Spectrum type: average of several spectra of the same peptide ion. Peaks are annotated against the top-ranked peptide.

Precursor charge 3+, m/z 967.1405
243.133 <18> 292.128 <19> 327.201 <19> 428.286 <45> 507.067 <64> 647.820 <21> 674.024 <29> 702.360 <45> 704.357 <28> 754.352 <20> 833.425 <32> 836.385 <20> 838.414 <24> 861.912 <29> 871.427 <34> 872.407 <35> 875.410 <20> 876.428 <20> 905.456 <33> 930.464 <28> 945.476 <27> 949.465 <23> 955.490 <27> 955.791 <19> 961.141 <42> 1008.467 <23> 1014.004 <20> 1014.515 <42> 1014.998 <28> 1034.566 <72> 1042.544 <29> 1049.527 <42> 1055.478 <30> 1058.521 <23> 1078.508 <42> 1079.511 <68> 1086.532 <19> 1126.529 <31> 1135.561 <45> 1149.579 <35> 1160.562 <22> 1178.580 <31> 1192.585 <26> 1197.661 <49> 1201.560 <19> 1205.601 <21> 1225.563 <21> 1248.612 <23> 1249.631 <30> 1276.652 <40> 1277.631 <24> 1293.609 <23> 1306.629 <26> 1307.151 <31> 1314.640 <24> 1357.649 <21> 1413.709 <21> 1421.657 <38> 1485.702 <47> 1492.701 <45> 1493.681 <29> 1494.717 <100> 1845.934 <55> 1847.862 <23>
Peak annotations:
mz,ion
875.410,y8
1079.511,y10 +GF
1178.580,y11 +V
1293.609,y12 +D
1421.657,y14 +GA
1492.701,y15 +A
1014.515,y20++
872.407,b7
647.820,b11++
704.357,b12++ +I
1160.562,y11-H2O
930.464,b18-H2O++
961.141,precursor-H2O+++
876.428,y8 iso1
1493.681,y15 iso1
Suggested sequence: EDRLDKDPPDLIAGADVGFEQGGEVTR (90%)
Modifications: none
Formula: C123H195N35O46
Monoisotopic mass: 2898.3995 Da
Explained intensity: 24%
Protein: Endonuclease V (nfi, P68739)
Protein positions: 20-46
Organism: Escherichia coli
Order not fixed by the main ion series: E1-D7, P8-L11, G14-A15, G18-F19, E20-R27

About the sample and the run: Origin (species): Escherichia coli. Ion dissociation was performed by HCD.